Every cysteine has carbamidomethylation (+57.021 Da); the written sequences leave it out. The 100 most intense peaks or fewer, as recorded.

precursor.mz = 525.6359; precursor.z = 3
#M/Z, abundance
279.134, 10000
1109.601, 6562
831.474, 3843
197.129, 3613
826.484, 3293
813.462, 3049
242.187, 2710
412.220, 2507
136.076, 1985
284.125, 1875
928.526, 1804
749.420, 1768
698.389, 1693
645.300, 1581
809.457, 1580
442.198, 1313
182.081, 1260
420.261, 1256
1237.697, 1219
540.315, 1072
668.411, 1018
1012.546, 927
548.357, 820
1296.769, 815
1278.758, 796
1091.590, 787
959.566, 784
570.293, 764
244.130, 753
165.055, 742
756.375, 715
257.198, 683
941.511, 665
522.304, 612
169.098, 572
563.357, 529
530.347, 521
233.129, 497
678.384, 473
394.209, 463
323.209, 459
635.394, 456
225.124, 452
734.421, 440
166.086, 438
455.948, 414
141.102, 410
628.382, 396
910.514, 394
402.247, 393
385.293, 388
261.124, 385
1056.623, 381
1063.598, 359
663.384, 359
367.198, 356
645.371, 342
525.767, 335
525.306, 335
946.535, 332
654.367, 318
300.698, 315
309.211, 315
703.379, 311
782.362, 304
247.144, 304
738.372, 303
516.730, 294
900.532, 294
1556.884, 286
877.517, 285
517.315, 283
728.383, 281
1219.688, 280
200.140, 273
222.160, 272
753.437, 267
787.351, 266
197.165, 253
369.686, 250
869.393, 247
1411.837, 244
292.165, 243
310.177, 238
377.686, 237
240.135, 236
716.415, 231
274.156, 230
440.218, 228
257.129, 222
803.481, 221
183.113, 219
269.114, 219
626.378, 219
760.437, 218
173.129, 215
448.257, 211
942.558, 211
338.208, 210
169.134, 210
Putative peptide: [-17.0265]-QILKPADKKKYPY
How sure: high
Not ruled out: none found
Modifications: cyclisation to pyroglutamate on the N-terminus; Formula: C76H119N17O19; Theoretical neutral mass: 1573.8868 Da; Error: -0.6 ppm; Share of listed intensity explained: 65%; Bonds covered: 11 of 12; Protein: Serine/threonine-protein phosphatase PP1-beta (gsp-2, P48727); Residues: 293-305; Taxon: Caenorhabditis elegans; Order taken from the database: Q1-I2
Peaks accounted for: 136.076: imm. Y, 141.102: internal-PA-CO, 169.098: internal-PA, 182.081: y1, 197.129: a2, 225.124: b2, 242.187: internal-LK, 244.130: internal-DK, 257.198: internal-KK, 261.124: y2-H2O, 279.134: y2, 284.125: internal-PAD, 292.165: internal-KY, 338.208: b3, 385.293: internal-KKK, 412.220: internal-KPAD, 420.261: internal-KKY, 442.198: y3, 517.315: internal-KKYP, 540.315: internal-PADKK, 548.357: internal-KKKY, 563.357: b5, 570.293: y4, 668.411: internal-PADKKK, 698.389: y5, 749.420: b7, 809.457: y6-NH3, 826.484: y6, 877.517: b8, 941.511: y7, 1012.546: y8, 1091.590: y9-H2O, 1109.601: y9, 1219.688: y10-H2O, 1237.697: y10, 1278.758: b11-H2O, 1296.769: b11

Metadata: Sample organism: Caenorhabditis elegans. Experimental condition: strain: syp-4::ha(ie29); gfp::cosa-1(meIs8); genotype: HA-tagged SYP-4, GFP-tagged COSA-1; material: meiotic nuclei from germline; time: young adult (48 hours after L1); medium: peptone-enriched nematode growth medium with E. coli OP50; treatment: bait: anti-HA antibody (SYP-4::HA); extract: anti-HA immunoprecipitation, in-gel digestion. The peptides result from digestion with chymotrypsin.